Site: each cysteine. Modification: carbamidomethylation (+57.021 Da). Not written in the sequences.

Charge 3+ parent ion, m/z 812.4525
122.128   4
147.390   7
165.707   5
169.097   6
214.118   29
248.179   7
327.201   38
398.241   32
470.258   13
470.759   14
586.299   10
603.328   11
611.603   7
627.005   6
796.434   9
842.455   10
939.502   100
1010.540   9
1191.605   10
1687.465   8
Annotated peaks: y5 = 603.328; y8 +PAA = 842.455; y9 +P = 939.502; y9(2+) = 470.258; y10 +A = 1010.540; b2 +(carb)-AV = 214.118; b3 +L = 327.201; b4 +A = 398.241; y5-17 = 586.299; int AP = 169.097; y9(2+) isotope = 470.759
Top candidate: (carb)-AVLAAASPYLLQALAPPAAPPAYR
Probability correct: 40%
Runners-up: none

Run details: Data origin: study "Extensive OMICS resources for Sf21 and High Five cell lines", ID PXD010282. The study's record names Spodoptera frugiperda and Trichoplusia ni. The sample: strain: High Five; material: cells; extract: tryptic peptides, high pH reversed-phase prefractionated; method: MaxQuant Andromeda peak list, HCD FTMS. Enzyme: trypsin. These are deconvoluted peaks, so an ion of higher charge, the precursor included, can appear at its 1+ m/z.